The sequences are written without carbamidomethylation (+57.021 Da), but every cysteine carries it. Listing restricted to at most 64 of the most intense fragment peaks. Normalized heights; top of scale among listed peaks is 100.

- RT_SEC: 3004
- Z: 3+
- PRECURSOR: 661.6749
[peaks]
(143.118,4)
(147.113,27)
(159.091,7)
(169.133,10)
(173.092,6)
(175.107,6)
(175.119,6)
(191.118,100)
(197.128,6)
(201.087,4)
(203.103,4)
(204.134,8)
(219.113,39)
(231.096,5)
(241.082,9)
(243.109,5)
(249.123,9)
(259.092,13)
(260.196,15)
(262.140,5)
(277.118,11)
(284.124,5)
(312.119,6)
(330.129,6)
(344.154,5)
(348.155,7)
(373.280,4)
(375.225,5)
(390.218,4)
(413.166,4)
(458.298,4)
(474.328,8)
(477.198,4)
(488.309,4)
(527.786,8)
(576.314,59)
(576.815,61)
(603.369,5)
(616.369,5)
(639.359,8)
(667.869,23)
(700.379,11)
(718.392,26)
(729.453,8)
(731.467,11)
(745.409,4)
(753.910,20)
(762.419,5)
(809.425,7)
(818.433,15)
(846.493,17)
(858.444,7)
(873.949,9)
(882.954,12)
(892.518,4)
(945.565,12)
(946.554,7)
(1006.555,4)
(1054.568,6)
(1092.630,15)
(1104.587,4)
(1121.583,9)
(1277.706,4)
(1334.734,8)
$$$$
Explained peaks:
y1 +K 147.113
y2 +L 260.196
y3 +L 373.280
y4 +T 474.328
y5 +E 603.369
y6 +K 731.467
y7 +D 846.493
y8 +V 945.565
y9 +F 1092.630
y11 +GQ 1277.706
y11++ 639.359
y12 +G 1334.734
y12++ 667.869
y13++ +T 718.392
y14++ +A 753.910
y15++ +E 818.433
y16++ +E 882.954
b2 +AF 219.113
b3 +E 348.155
b4 +E 477.198
y15-H2O++ 809.425
y16-H2O++ 873.949
a2 191.118
internal-AT 173.092
internal-EA 201.087
internal-ET-CO 203.103
internal-ET 231.096
internal-EE-H2O 241.082
internal-GGQ 243.109
internal-FE-CO 249.123
internal-EE 259.092
internal-FE 277.118
internal-EEA-H2O 312.119
internal-EEA 330.129
internal-TGGQ 344.154
Top hit: AFEEATGGQFVDKETLLK
Assignment confidence: 99%
Mods: none
Elemental formula: C89H139N21O30
Calculated mass: 1981.9997 Da
Error: +1.6 ppm
Share of listed intensity explained: 63%
Bonds covered: 15 of 17
Observed mass: 1982.003 Da
Order not shown by the fragments: A1-F2, G8-Q9

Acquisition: Sample organism: Moorella thermoacetica ATCC 39073. Proteins were proteolysed with trypsin. Instrument: Exactive Plus; fragmentation: HCD.